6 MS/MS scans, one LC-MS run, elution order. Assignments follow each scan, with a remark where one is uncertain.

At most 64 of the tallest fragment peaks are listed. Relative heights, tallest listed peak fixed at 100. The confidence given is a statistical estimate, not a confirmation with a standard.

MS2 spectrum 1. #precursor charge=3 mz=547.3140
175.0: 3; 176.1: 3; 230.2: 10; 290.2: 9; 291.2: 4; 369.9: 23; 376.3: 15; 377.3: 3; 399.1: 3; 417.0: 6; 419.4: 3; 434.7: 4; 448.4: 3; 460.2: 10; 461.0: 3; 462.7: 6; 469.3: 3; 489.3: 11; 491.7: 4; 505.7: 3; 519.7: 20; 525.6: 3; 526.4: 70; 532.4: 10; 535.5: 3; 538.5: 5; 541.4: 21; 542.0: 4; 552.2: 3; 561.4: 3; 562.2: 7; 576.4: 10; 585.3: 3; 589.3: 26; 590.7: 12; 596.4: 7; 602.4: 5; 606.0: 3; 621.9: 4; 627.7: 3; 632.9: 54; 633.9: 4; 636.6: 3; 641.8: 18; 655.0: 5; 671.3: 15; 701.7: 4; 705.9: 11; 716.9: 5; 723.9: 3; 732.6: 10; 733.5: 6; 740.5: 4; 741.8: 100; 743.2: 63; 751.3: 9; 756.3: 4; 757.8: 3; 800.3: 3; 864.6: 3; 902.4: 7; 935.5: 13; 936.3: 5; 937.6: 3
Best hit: (+229.16)-TEELAENILK(+229.16), carrying a sodium ion in place of a proton (+21.982 Da) at an undetermined site, probability 0.90
Interpreted peaks:
175.0: 3 = unknown; 176.1: 3 = unknown; 230.2: 10 = unknown; 290.2: 9 = unknown; 291.2: 4 = unknown; 369.9: 23 = unknown; 376.3: 15 = y1; 377.3: 3 = y1 M+1; 399.1: 3 = unknown; 417.0: 6 = unknown; 419.4: 3 = unknown; 434.7: 4 = unknown; 448.4: 3 = unknown; 460.2: 10 = b2; 461.0: 3 = unknown; 462.7: 6 = unknown; 469.3: 3 = unknown; 489.3: 11 = y2; 491.7: 4 = unknown; 505.7: 3 = unknown; 519.7: 20 = b7²⁺; 525.6: 3 = unknown; 526.4: 70 = y7²⁺; 532.4: 10 = unknown; 535.5: 3 = unknown; 538.5: 5 = unknown; 541.4: 21 = prec-H2O³⁺; 542.0: 4 = unknown; 552.2: 3 = unknown; 561.4: 3 = a3; 562.2: 7 = unknown; 576.4: 10 = b8²⁺; 585.3: 3 = unknown; 589.3: 26 = b3; 590.7: 12 = y8²⁺; 596.4: 7 = unknown; 602.4: 5 = y3; 606.0: 3 = unknown; 621.9: 4 = unknown; 627.7: 3 = unknown; 632.9: 54 = b9²⁺; 633.9: 4 = unknown; 636.6: 3 = unknown; 641.8: 18 = unknown; 655.0: 5 = unknown; 671.3: 15 = unknown; 701.7: 4 = unknown; 705.9: 11 = unknown; 716.9: 5 = unknown; 723.9: 3 = unknown; 732.6: 10 = unknown; 733.5: 6 = unknown; 740.5: 4 = unknown; 741.8: 100 = unknown; 743.2: 63 = unknown; 751.3: 9 = unknown; 756.3: 4 = unknown; 757.8: 3 = unknown; 800.3: 3 = unknown; 864.6: 3 = unknown; 902.4: 7 = unknown; 935.5: 13 = unknown; 936.3: 5 = unknown; 937.6: 3 = unknown

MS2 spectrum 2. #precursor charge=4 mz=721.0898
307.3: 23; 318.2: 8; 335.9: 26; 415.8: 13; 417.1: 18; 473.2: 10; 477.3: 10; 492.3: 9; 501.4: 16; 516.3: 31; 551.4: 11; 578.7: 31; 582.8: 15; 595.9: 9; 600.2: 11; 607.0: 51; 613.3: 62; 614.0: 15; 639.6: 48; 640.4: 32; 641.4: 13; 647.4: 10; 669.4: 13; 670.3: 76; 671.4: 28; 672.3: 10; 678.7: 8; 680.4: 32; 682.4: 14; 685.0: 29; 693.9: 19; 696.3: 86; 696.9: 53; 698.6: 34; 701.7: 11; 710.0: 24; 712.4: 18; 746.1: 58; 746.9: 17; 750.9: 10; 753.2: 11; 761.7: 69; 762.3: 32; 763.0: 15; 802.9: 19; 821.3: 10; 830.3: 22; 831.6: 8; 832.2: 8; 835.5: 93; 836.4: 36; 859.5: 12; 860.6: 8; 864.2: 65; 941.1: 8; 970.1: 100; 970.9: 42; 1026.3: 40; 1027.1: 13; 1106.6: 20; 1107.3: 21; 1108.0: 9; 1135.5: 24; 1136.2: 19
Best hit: (+229.16)-DMHGDSEYNIMFGPDIC(+57.02)GPGT(-18.01)K(+229.16), probability 0.80; alternatively other, probability 0.20
Interpreted peaks:
307.3: 23 = b3²⁺ or y4²⁺; 318.2: 8 = unknown; 335.9: 26 = b4²⁺ or y5²⁺; 415.8: 13 = y6²⁺; 417.1: 18 = unknown; 473.2: 10 = unknown; 477.3: 10 = unknown; 492.3: 9 = unknown; 501.4: 16 = b7²⁺; 516.3: 31 = y3; 551.4: 11 = unknown; 578.7: 31 = unknown; 582.8: 15 = b8²⁺; 595.9: 9 = unknown; 600.2: 11 = unknown; 607.0: 51 = y10²⁺; 613.3: 62 = b3 or y4; 614.0: 15 = unknown; 639.6: 48 = unknown; 640.4: 32 = unknown; 641.4: 13 = unknown; 647.4: 10 = unknown; 669.4: 13 = unknown; 670.3: 76 = y5; 671.4: 28 = y5 M+1; 672.3: 10 = unknown; 678.7: 8 = unknown; 680.4: 32 = y11²⁺; 682.4: 14 = unknown; 685.0: 29 = unknown; 693.9: 19 = unknown; 696.3: 86 = b10²⁺; 696.9: 53 = unknown; 698.6: 34 = unknown; 701.7: 11 = unknown; 710.0: 24 = unknown; 712.4: 18 = unknown; 746.1: 58 = y12²⁺; 746.9: 17 = unknown; 750.9: 10 = unknown; 753.2: 11 = unknown; 761.7: 69 = b11²⁺; 762.3: 32 = unknown; 763.0: 15 = unknown; 802.9: 19 = y13²⁺ or y20³⁺; 821.3: 10 = unknown; 830.3: 22 = y6; 831.6: 8 = unknown; 832.2: 8 = unknown; 835.5: 93 = b12²⁺; 836.4: 36 = unknown; 859.5: 12 = y14²⁺; 860.6: 8 = unknown; 864.2: 65 = b13²⁺; 941.1: 8 = y15²⁺; 970.1: 100 = b15²⁺; 970.9: 42 = unknown; 1026.3: 40 = b16²⁺; 1027.1: 13 = unknown; 1106.6: 20 = b17²⁺ or y18²⁺; 1107.3: 21 = unknown; 1108.0: 9 = unknown; 1135.5: 24 = y19²⁺ or b18²⁺; 1136.2: 19 = unknown

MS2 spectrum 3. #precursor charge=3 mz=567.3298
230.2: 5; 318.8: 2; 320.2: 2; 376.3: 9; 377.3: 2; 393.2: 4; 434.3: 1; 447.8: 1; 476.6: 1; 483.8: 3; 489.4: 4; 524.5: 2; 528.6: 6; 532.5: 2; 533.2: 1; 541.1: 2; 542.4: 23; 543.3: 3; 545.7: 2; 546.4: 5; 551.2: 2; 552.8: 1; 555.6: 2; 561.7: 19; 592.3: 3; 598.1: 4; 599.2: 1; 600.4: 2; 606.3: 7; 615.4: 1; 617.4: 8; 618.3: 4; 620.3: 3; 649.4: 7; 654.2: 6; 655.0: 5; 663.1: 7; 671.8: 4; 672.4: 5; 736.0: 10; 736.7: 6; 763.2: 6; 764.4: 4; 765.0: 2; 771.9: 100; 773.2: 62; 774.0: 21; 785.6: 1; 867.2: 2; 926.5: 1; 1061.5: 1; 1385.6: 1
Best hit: (+229.16)-YLNNVVEQLK(+229.16) with a sodium ion in place of a proton (+21.982 Da) (unlocalised), probability 0.40; alternatively other, probability 0.60
Interpreted peaks:
230.2: 5 = unknown; 318.8: 2 = unknown; 320.2: 2 = unknown; 376.3: 9 = y1; 377.3: 2 = y1 M+1; 393.2: 4 = b1; 434.3: 1 = unknown; 447.8: 1 = unknown; 476.6: 1 = unknown; 483.8: 3 = y6²⁺; 489.4: 4 = y2; 524.5: 2 = unknown; 528.6: 6 = unknown; 532.5: 2 = unknown; 533.2: 1 = unknown; 541.1: 2 = y7²⁺; 542.4: 23 = b7²⁺; 543.3: 3 = unknown; 545.7: 2 = unknown; 546.4: 5 = unknown; 551.2: 2 = unknown; 552.8: 1 = unknown; 555.6: 2 = unknown; 561.7: 19 = prec-H2O³⁺; 592.3: 3 = a3; 598.1: 4 = unknown; 599.2: 1 = unknown; 600.4: 2 = y3-NH3; 606.3: 7 = b8²⁺; 615.4: 1 = unknown; 617.4: 8 = y3; 618.3: 4 = y3 M+1; 620.3: 3 = b3; 649.4: 7 = unknown; 654.2: 6 = unknown; 655.0: 5 = unknown; 663.1: 7 = b9²⁺; 671.8: 4 = unknown; 672.4: 5 = unknown; 736.0: 10 = unknown; 736.7: 6 = unknown; 763.2: 6 = unknown; 764.4: 4 = unknown; 765.0: 2 = unknown; 771.9: 100 = unknown; 773.2: 62 = unknown; 774.0: 21 = unknown; 785.6: 1 = unknown; 867.2: 2 = unknown; 926.5: 1 = unknown; 1061.5: 1 = unknown; 1385.6: 1 = unknown

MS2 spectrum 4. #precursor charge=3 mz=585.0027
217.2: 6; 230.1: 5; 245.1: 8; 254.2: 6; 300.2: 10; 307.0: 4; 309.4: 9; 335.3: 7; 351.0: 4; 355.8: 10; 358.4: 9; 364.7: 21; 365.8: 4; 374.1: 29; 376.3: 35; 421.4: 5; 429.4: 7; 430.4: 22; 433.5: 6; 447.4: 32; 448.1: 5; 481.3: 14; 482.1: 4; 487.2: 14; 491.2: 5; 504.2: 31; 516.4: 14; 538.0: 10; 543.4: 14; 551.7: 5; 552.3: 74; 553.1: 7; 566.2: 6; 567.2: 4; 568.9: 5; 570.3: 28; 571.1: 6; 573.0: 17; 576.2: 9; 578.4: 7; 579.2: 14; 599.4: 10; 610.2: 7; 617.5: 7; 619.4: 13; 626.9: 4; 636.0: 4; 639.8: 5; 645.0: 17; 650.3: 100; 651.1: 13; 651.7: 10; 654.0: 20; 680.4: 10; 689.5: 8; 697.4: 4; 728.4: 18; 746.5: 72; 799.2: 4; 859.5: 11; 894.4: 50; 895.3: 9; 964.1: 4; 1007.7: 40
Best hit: (+229.16)-SYGIPFIETS(-18.01)AK(+229.16), probability 0.80; alternatively (+229.16)-SYGIPFIET(-18.01)SAK(+229.16), probability 0.05
Interpreted peaks under the best match:
217.2: 6 = unknown; 230.1: 5 = unknown; 245.1: 8 = unknown; 254.2: 6 = unknown; 300.2: 10 = unknown; 307.0: 4 = unknown; 309.4: 9 = y4²⁺; 335.3: 7 = unknown; 351.0: 4 = unknown; 355.8: 10 = unknown; 358.4: 9 = unknown; 364.7: 21 = unknown; 365.8: 4 = unknown; 374.1: 29 = unknown; 376.3: 35 = y1; 421.4: 5 = unknown; 429.4: 7 = y2-H2O; 430.4: 22 = y6²⁺; 433.5: 6 = unknown; 447.4: 32 = y2; 448.1: 5 = unknown; 481.3: 14 = unknown; 482.1: 4 = unknown; 487.2: 14 = unknown; 491.2: 5 = unknown; 504.2: 31 = y7²⁺ or b7²⁺; 516.4: 14 = y3; 538.0: 10 = unknown; 543.4: 14 = y8-H2O²⁺; 551.7: 5 = unknown; 552.3: 74 = y8²⁺; 553.1: 7 = unknown; 566.2: 6 = unknown; 567.2: 4 = unknown; 568.9: 5 = b8²⁺; 570.3: 28 = unknown; 571.1: 6 = unknown; 573.0: 17 = unknown; 576.2: 9 = unknown; 578.4: 7 = unknown; 579.2: 14 = prec-H2O³⁺; 599.4: 10 = y4-H2O; 610.2: 7 = unknown; 617.5: 7 = y4; 619.4: 13 = b9²⁺; 626.9: 4 = unknown; 636.0: 4 = unknown; 639.8: 5 = unknown; 645.0: 17 = b10-H2O²⁺; 650.3: 100 = b4; 651.1: 13 = unknown; 651.7: 10 = unknown; 654.0: 20 = b10²⁺; 680.4: 10 = b11-H2O²⁺; 689.5: 8 = b11²⁺; 697.4: 4 = unknown; 728.4: 18 = y5-H2O; 746.5: 72 = y5; 799.2: 4 = unknown; 859.5: 11 = y6; 894.4: 50 = b6; 895.3: 9 = b6 M+1; 964.1: 4 = unknown; 1007.7: 40 = b7

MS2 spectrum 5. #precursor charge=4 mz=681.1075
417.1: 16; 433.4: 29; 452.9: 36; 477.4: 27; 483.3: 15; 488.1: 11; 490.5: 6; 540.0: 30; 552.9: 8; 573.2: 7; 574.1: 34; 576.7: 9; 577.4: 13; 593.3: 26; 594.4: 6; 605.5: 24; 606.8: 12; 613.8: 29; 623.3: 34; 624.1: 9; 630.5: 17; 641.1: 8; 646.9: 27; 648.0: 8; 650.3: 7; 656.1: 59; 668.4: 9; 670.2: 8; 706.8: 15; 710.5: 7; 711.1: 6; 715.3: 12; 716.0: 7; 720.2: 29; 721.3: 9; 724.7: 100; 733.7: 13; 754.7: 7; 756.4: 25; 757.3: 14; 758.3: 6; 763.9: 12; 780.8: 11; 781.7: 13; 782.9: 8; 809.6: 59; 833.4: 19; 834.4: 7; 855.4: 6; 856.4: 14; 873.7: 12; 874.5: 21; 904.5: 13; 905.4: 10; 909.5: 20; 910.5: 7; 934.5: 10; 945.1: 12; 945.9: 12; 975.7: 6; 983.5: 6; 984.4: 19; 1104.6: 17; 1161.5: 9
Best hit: unidentified

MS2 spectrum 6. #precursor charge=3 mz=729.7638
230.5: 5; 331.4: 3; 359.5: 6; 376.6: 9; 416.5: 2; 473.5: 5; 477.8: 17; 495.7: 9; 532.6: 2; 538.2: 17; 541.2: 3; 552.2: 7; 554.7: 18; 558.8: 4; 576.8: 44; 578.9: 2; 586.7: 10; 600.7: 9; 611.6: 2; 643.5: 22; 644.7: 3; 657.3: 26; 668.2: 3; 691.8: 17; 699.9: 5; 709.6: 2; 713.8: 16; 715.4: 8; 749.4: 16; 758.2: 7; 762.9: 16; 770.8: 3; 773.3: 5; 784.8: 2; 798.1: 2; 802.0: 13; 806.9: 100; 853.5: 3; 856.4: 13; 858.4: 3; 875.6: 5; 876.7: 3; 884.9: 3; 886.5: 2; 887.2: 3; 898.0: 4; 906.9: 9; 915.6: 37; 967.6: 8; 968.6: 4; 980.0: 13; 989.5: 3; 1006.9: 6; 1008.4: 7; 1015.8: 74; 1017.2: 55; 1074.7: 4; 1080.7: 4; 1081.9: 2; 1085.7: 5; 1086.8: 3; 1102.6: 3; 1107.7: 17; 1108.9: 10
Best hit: (+229.16)-EGGLGPLNIPLLADVTK(+229.16), carrying a sodium ion in place of a proton (+21.982 Da) at an undetermined site, probability 0.90
Organism: Mus musculus
Interpreted peaks:
230.5: 5 = unknown; 331.4: 3 = unknown; 359.5: 6 = b1; 376.6: 9 = y1; 416.5: 2 = b2; 473.5: 5 = b3; 477.8: 17 = y2; 495.7: 9 = unknown; 532.6: 2 = unknown; 538.2: 17 = unknown; 541.2: 3 = b9²⁺; 552.2: 7 = unknown; 554.7: 18 = y8²⁺; 558.8: 4 = unknown; 576.8: 44 = y3; 578.9: 2 = unknown; 586.7: 10 = b4; 600.7: 9 = unknown; 611.6: 2 = unknown; 643.5: 22 = b5; 644.7: 3 = unknown; 657.3: 26 = unknown; 668.2: 3 = y10²⁺; 691.8: 17 = unknown; 699.9: 5 = unknown; 709.6: 2 = unknown; 713.8: 16 = y4; 715.4: 8 = unknown; 749.4: 16 = unknown; 758.2: 7 = unknown; 762.9: 16 = unknown; 770.8: 3 = unknown; 773.3: 5 = y12²⁺; 784.8: 2 = y5; 798.1: 2 = unknown; 802.0: 13 = y13²⁺; 806.9: 100 = b14²⁺; 853.5: 3 = unknown; 856.4: 13 = b15²⁺; 858.4: 3 = y14²⁺; 875.6: 5 = unknown; 876.7: 3 = unknown; 884.9: 3 = unknown; 886.5: 2 = unknown; 887.2: 3 = unknown; 898.0: 4 = unknown; 906.9: 9 = unknown; 915.6: 37 = unknown; 967.6: 8 = unknown; 968.6: 4 = unknown; 980.0: 13 = unknown; 989.5: 3 = unknown; 1006.9: 6 = unknown; 1008.4: 7 = unknown; 1015.8: 74 = unknown; 1017.2: 55 = unknown; 1074.7: 4 = unknown; 1080.7: 4 = unknown; 1081.9: 2 = unknown; 1085.7: 5 = unknown; 1086.8: 3 = unknown; 1102.6: 3 = unknown; 1107.7: 17 = unknown; 1108.9: 10 = unknown

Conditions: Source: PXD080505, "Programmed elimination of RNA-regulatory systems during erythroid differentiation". The study's record names Homo sapiens and Mus musculus. Conditions of this sample: material: sorted blood reticulocytes; method: TMT multiplexed, SPS-MS3 with FAIMS; fraction: BPRP fraction 01. Digestion enzyme: trypsin. MS2 fragmentation method: CID. Expect fragment mass errors of up to 0.5 m/z.